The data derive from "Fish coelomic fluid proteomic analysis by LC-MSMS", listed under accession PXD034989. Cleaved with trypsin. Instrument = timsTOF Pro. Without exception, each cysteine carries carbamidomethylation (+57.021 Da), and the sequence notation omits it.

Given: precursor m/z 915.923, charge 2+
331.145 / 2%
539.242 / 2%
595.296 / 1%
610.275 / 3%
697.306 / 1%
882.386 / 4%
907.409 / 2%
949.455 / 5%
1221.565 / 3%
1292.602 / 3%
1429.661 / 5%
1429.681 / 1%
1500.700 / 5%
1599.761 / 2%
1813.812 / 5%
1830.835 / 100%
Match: CAVAHASGQPQECIFR - 99%
Mods: only the fixed ones
Chemical formula: C76H119N25O24S2
Calculated monoisotopic mass: 1829.8301 Da
Explained intensity: 96%
Backbone bonds with an ion: 8 of 15
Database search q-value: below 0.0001
Order not fixed by the main ion series: C1-A2, G8-Q9, P10-E12, C13-R16
Peak assignments:
mz,ion
331.145,b3
539.242,b5
595.296,y4
610.275,b6
697.306,b7
882.386,b9
907.409,precursor-NH3++
949.455,y7
1221.565,y10
1292.602,y11
1429.661,y12
1500.700,y13
1599.761,y14
1830.835,precursor